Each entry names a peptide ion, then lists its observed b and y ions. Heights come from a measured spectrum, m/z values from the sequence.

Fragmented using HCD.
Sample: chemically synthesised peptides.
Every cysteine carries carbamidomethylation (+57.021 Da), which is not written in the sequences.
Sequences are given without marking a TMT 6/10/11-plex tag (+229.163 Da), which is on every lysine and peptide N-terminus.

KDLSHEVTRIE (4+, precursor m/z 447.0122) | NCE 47
    148.060 [0.03] (y1)
    261.145 [0.04] (y2)
    294.218 [0.04] (b1++)
    351.731 [1.00] (b2++)
    408.273 [0.17] (b3++)
    417.246 [0.03] (y3)
    451.789 [0.16] (b4++)
    518.293 [0.12] (y4)
    520.319 [0.02] (b5++)
    617.362 [0.13] (y5)
    702.455 [0.05] (b2)
    746.404 [0.07] (y6)

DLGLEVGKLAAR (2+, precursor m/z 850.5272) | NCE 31
    175.119 [0.16] (y1)
    246.156 [0.02] (y2)
    317.193 [0.04] (y3)
    345.197 [0.27] (b1)
    430.277 [0.08] (y4)
    458.281 [0.13] (b2)
    472.316 [0.05] (y7++)
    515.303 [0.09] (b3)
    621.890 [0.04] (y10++)
    628.387 [0.11] (b4)
    635.892 [0.02] (b8++)
    678.432 [1.00] (y11++)
    692.434 [0.04] (b9++)
    727.953 [0.05] (b10++)
    757.429 [0.22] (b5)
    763.471 [0.09] (b11++)
    787.535 [0.02] (y5)
    844.557 [0.15] (y6)
    856.498 [0.11] (b6)
    913.519 [0.02] (b7)
    943.625 [0.19] (y7)
    1072.668 [0.14] (y8)
    1185.752 [0.06] (y9)
    1242.773 [0.22] (y10)
    1270.777 [0.04] (b8)
    1355.857 [0.22] (y11)
    1383.861 [0.02] (b9)
    1454.898 [0.04] (b10)
    1525.935 [0.11] (b11)

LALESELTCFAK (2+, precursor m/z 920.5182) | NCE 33
    343.254 [1.00] (b1)
    376.276 [0.88] (y1)
    414.291 [1.00] (b2)
    447.313 [0.51] (y2)
    527.375 [0.62] (b3)
    594.381 [0.32] (y3)
    656.418 [0.76] (b4)
    743.450 [0.21] (b5)
    754.412 [0.40] (y4)
    855.460 [0.56] (y5)
    872.493 [0.48] (b6)
    968.544 [0.33] (y6)
    985.577 [0.33] (b7)
    1086.624 [0.17] (b8)
    1097.586 [0.12] (y7)
    1184.618 [0.34] (y8)
    1246.655 [0.08] (b9)
    1313.661 [0.26] (y9)
    1393.724 [0.07] (b10)
    1426.745 [0.14] (y10)
    1464.761 [0.08] (b11)
    1497.782 [0.22] (y11)

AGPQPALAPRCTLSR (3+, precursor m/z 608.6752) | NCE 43
    175.119 [0.67] (y1)
    262.151 [0.09] (y2)
    301.207 [0.33] (b1)
    358.229 [1.00] (b2)
    375.235 [0.05] (y3)
    445.237 [0.05] (y7++)
    455.282 [0.06] (b3)
    476.283 [0.06] (y4)
    480.756 [0.03] (y8++)
    537.298 [0.02] (y9++)
    583.340 [0.69] (b4)
    594.856 [0.01] (b10++)
    621.343 [0.08] (y11++)
    636.313 [0.08] (y5)
    725.395 [0.02] (b12++)
    733.898 [0.03] (y13++)
    751.430 [0.14] (b6)
    762.409 [0.07] (y14++)
    825.453 [0.03] (b14++)
    864.514 [0.03] (b7)
    889.467 [0.01] (y7)
    935.551 [0.02] (b8)

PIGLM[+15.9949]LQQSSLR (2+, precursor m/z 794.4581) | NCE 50
    175.119 [1.00] (y1)
    288.203 [0.17] (y2)
    327.223 [0.07] (b1)
    375.235 [0.17] (y3)
    440.307 [0.35] (b2)
    462.267 [0.09] (y4)
    497.328 [0.70] (b3)
    590.326 [0.05] (y5)
    610.413 [0.50] (b4)
    718.384 [0.06] (y6)
    757.448 [0.05] (b5)
    831.468 [0.07] (y7)